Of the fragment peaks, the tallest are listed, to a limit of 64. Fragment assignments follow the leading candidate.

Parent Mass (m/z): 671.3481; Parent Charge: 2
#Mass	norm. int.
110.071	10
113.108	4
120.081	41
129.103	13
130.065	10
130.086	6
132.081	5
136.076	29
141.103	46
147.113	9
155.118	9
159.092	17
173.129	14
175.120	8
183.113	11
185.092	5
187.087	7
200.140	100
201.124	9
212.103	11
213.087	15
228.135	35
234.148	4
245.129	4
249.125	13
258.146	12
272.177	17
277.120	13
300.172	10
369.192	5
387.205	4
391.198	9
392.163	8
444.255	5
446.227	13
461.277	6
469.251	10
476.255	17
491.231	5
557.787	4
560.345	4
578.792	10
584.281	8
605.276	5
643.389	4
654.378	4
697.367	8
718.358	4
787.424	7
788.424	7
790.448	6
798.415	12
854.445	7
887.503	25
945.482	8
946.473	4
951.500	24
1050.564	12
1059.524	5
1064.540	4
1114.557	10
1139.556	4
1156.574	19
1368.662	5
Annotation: 120.081 (immonium F) | 129.103 (y1-H2O) | 130.086 (y1-NH3) | 136.076 (immonium Y) | 147.113 (y1) | 200.140 (a2) | 228.135 (b2) | 234.148 (y2) | 391.198 (b3) | 392.163 (internal-PFM[Oxidation]) | 444.255 (y8-CH4SO++) | 461.277 (y4) | 476.255 (y8++) | 491.231 (internal-PFM[Oxidation]V) | 557.787 (y9++) | 560.345 (y5) | 605.276 (internal-PFM[Oxidation]VN) | 718.358 (b6-CH4SO) | 790.448 (y7-CH4SO) | 854.445 (y7) | 887.503 (y8-CH4SO) | 951.500 (y8) | 1050.564 (y9-CH4SO) | 1114.557 (y9)
Suggested sequence: NIYPFM[Oxidation]VNLSK - 99%
Calculated monoisotopic mass: 1340.6799 Da | Mass error: +1.3 ppm | Matched intensity: 50% | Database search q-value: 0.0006 | Residues the ladder does not order: N1-I2, F5-M6, N8-L9
Another precursor seems to contribute: IWSLGSPDPNFTLDGHQK (3+, m/z 671.33): 300.172 (b2) | 387.205 (b3) | 469.251 (y4) | 584.281 (y5) | 697.367 (y6) | 798.415 (y7) | 945.482 (y8) | 1059.524 (y9) | 1156.574 (y10) | 1368.662 (y12)

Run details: The sample was digested using trypsin. Method used for fragmentation: HCD.